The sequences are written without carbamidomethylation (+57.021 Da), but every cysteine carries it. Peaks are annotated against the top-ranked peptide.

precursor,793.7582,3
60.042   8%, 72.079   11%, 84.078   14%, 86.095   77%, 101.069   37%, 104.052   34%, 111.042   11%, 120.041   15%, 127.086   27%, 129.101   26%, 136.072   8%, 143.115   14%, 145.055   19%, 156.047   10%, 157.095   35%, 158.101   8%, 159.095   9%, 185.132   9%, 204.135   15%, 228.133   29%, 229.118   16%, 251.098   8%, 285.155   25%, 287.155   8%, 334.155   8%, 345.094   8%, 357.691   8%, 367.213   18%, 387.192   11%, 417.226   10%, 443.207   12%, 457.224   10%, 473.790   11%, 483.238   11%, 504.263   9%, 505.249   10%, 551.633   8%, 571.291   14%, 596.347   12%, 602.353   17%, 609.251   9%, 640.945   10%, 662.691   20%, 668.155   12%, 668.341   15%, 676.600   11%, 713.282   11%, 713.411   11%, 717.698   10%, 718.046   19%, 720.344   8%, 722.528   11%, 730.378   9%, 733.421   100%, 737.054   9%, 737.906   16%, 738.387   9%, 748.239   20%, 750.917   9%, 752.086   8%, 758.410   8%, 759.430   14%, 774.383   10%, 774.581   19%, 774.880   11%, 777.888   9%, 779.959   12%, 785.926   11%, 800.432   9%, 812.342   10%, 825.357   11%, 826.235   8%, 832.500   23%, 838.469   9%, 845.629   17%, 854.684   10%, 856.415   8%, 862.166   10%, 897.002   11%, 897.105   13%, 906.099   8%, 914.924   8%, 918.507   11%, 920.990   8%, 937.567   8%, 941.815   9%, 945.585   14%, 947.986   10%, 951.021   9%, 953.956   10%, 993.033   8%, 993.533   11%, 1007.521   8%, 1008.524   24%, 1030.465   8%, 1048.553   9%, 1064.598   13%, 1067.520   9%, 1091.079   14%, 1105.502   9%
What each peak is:
* 733.421 = y7
* 367.213 = y7^2
* 832.500 = y8 +V
* 945.585 = y9 +L
* 602.353 = y11^2 +SK[+43.0058]
* 759.430 = y14^2 +WGA
* 157.095 = b2 +GV
* 285.155 = b3 +Q
* 1105.502 = b10
* 774.383 = b14^2
* 750.917 = y14-NH3^2
* 1030.465 = b9-H2O
* 129.101 = a2
* 72.079 = immonium V
* 86.095 = immonium L/I
* 101.069 = immonium Q
* 104.052 = immonium M
* 136.072 = immonium Y
* 159.095 = immonium W
* 774.880 = b14^2 13C
Putative peptide: GVQMEGLFWGASK[+43.0058]LVPVGYGIK [long shot]
Observed mass: 2378.253 Da

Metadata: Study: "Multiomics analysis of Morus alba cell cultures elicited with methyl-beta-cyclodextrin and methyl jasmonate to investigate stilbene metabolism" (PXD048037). The sample was prepared from Morus alba. Recorded for this sample: material: suspension culture cells; extract: total protein, phenol extraction, tryptic digest. Digestion of the proteins employed trypsin. The fragmentation method was CID, and the measurements were made on 6550 iFunnel Q-TOF LC/MS.